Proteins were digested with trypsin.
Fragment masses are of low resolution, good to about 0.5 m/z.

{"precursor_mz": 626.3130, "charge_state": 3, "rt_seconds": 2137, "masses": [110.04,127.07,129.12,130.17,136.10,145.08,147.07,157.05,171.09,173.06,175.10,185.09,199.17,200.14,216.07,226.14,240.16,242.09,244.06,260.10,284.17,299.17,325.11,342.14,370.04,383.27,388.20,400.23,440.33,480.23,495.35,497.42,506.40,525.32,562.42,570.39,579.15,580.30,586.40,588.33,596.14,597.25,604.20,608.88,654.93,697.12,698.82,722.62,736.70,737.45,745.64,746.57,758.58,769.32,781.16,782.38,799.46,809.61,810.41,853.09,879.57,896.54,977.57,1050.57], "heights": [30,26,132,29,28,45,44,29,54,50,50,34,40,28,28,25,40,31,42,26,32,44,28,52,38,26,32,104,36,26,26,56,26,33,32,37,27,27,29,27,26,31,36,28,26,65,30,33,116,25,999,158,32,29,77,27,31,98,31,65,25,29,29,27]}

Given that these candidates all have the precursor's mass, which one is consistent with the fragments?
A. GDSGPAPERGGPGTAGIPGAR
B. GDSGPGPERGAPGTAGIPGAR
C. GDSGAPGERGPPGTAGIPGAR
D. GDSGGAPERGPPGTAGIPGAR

The peptide is GDSGAPGERGPPGTAGIPGAR (C). Count the b and y ions that match: 12 for A, 13 for B, 18 for C and 15 for D.

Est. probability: 0.99
Fragment ions:
ion	m/z
a2	145.08
b2	173.06
y1	175.10
b3-H2O	242.09
b3	260.10
b5	388.20
y4	400.23
y6	570.39
y15^2+	697.12
y16-H2O^2+ or y16-NH3^2+	736.70
y16^2+	745.64
y9	799.46
y18^2+	809.61
y19^2+	853.09
y10	896.54
y12	1050.57